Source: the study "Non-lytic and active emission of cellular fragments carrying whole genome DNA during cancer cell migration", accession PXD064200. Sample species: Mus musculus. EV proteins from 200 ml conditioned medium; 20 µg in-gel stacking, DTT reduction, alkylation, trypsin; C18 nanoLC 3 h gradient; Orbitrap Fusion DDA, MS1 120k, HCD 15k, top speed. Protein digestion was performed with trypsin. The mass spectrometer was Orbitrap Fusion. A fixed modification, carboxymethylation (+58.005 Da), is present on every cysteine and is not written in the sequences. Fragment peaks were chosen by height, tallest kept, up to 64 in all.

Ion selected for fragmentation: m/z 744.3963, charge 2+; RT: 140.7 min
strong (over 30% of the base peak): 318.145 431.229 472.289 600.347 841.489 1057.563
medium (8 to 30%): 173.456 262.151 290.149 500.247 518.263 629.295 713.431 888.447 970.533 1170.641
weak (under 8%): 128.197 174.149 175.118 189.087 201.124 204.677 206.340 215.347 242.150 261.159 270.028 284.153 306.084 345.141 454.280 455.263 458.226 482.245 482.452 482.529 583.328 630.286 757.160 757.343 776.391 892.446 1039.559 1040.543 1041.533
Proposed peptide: (fo)-AAFLSEQLQPLSR (prob. 90%)
Modifications: formylation on the N-terminus
Calculated mass: 1486.7780 Da
Explained intensity: 87%
Cleavages seen: 9 of 12
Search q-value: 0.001
From protein: Integrin alpha-3 (Itga3, Q62470)
Residues: 630-642
Neutral mass: 1486.778 Da
Order taken from the database: A1-F3, P10-L11
Matched peaks: {"175.118": "y1", "201.124": "int LS", "242.150": "int QL", "261.159": "int FL", "262.151": "y2", "290.149": "a3", "318.145": "b3", "345.141": "int SEQ", "431.229": "b4", "454.280": "y4-H2O", "455.263": "y4-NH3", "458.226": "int LSEQ", "472.289": "y4", "500.247": "b5-H2O", "518.263": "b5", "600.347": "y5", "629.295": "b6-H2O", "713.431": "y6", "841.489": "y7", "888.447": "b8", "970.533": "y8", "1039.559": "y9-H2O", "1040.543": "y9-NH3", "1057.563": "y9", "1170.641": "y10"}